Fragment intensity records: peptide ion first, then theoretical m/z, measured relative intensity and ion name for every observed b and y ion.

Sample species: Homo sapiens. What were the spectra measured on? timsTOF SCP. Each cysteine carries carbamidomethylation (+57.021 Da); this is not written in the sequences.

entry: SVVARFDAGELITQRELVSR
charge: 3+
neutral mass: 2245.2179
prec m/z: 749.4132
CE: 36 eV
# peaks
262.151=58 <y2>
286.176=17 <b3>
444.257=10 <y7++>
474.303=52 <y4>
513.314=13 <b5>
603.346=5 <y5>
607.864=49 <y10++>
736.415=100 <y13++>
775.410=41 <b7>
867.463=49 <y15++>
903.468=52 <b9>
943.510=11 <b17++>
993.044=27 <b18++>
1032.511=22 <b10>
1145.595=10 <b11>

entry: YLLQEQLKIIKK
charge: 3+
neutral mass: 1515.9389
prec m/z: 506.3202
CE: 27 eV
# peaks
275.208=34 <y2>
277.155=61 <b2>
388.292=98 <y3>
390.239=12 <b3>
500.332=67 <y8++>
501.376=45 <y4>
564.361=62 <y9++>
620.903=100 <y10++>
629.471=61 <y5>
677.445=95 <y11++>
742.555=52 <y6>
888.483=20 <b7>
999.656=23 <y8>

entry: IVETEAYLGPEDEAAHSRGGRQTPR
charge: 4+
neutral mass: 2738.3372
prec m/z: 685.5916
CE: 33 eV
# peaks
272.172=82 <y2>
443.250=85 <b4>
643.330=78 <b6>
647.348=94 <y12++>
657.379=69 <y5>
711.869=77 <y13++>
863.402=100 <b16++>

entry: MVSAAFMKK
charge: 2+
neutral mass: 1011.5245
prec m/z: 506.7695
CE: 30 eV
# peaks
318.148=51 <b3>
406.248=54 <y3>
553.317=89 <y4>
624.354=38 <y5>
695.391=30 <y6>
782.423=100 <y7>
881.491=54 <y8>

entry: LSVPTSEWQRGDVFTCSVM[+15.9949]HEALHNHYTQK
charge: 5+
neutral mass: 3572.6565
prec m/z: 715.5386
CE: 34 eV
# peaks
376.219=100 <y3>
539.282=32 <y4>
556.286=69 <y9++>
621.317=83 <b11++>
676.341=53 <y5>
714.367=29 <b7>
728.365=10 <b13++>
790.384=57 <y6>
812.388=76 <y13++>
1040.527=28 <y8>

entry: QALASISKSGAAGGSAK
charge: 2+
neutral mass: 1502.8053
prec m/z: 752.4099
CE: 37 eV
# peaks
313.187=75 <b3>
384.224=53 <b4>
471.256=100 <b5>
618.321=70 <y8>
705.353=45 <y9>

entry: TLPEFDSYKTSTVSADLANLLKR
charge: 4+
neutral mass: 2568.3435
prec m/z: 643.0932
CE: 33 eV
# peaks
303.214=83 <y2>
322.216=54 <y5++>
414.277=59 <y7++>
416.298=70 <y3>
471.790=69 <y8++>
507.309=72 <y9++>
529.382=35 <y4>
550.825=74 <y10++>
600.359=56 <y11++>
635.304=90 <b11++>
643.425=84 <y5>
694.399=100 <y13++>
714.462=68 <y6>
744.923=25 <y14++>
827.546=83 <y7>
934.018=88 <y17++>
942.573=91 <y8>
1013.610=27 <y9>
1065.066=41 <y19++>
1100.642=46 <y10>

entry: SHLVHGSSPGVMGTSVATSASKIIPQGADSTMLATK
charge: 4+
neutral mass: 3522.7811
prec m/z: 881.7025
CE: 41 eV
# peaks
225.098=17 <b2>
319.198=30 <y3>
338.182=52 <b3>
403.201=50 <b8++>
432.282=36 <y4>
451.728=86 <b9++>
469.237=38 <y9++>
480.238=100 <b10++>
529.773=72 <b11++>
574.310=36 <b5>
610.303=46 <y12++>
623.803=59 <b13++>
631.331=18 <b6>
664.370=52 <y6>
666.845=37 <y13++>
674.327=57 <b14++>
751.402=31 <y7>
767.378=19 <b16++>
802.896=62 <b17++>
805.395=76 <b8>
909.985=64 <y18++>
932.455=25 <b20++>
937.466=40 <y9>
959.469=8 <b10>
960.509=24 <y19++>
994.487=9 <y10>
1040.018=84 <b22++>
1045.562=54 <y21++>
1058.538=34 <b11>
1219.599=8 <y12>